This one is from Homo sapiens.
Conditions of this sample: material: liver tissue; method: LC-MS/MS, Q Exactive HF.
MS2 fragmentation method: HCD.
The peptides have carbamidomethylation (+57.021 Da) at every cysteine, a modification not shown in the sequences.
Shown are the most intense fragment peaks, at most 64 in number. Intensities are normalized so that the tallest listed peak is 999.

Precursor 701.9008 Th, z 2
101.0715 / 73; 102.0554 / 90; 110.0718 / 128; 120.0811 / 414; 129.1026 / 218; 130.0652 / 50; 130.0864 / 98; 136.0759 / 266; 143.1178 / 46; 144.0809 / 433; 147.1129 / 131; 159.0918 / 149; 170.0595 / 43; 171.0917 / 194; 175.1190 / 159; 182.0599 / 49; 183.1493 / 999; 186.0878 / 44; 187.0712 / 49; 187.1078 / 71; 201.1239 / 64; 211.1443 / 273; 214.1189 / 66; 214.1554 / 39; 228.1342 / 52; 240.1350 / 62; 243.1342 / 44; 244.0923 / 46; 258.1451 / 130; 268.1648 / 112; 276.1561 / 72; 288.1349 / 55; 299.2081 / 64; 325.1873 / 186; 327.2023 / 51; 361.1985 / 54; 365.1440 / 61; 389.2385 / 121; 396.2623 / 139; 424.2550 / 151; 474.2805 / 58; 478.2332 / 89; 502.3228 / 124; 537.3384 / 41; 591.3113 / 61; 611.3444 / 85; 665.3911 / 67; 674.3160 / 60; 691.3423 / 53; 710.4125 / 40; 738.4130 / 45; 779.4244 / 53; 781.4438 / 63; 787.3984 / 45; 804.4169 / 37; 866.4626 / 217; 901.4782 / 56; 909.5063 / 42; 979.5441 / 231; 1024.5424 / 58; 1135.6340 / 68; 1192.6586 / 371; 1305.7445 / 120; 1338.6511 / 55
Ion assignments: {"imm E": 102.0554, "y1-H2O": 129.1026, "y1-NH3": 130.0864, "imm Y": 136.0759, "y1": 147.1129, "a2": 183.1493, "internal IS": 201.1239, "b2": 211.1443, "internal GGV": 214.1189, "internal LGG": 228.1342, "internal LE": 243.1342, "y2-H2O": 258.1451, "b3": 268.1648, "y2": 276.1561, "b4": 325.1873, "internal LGGV": 327.2023, "internal SNY": 365.1440, "y3": 389.2385, "a5": 396.2623, "b5": 424.2550, "internal ISNY": 478.2332, "y4": 502.3228, "b6": 537.3384, "y5": 665.3911, "b8": 738.4130, "y6": 779.4244, "y7": 866.4626, "b9": 901.4782, "y8": 979.5441, "y10": 1135.6340, "y11": 1192.6586, "y12": 1305.7445}
Interpretation: PLGGVISNYLLEK
Reliability: 99%
Not ruled out: nothing close
Chemical formula: C65H107N15O19; Calculated monoisotopic mass: 1401.7868 Da; Error: +0.2 ppm; Explained intensity: 63%; Source protein: Unconventional myosin-Ib (MYO1B, O43795); Protein's organism: Homo sapiens; Measured neutral mass: 1401.787 Da; Stretches of unproven order: none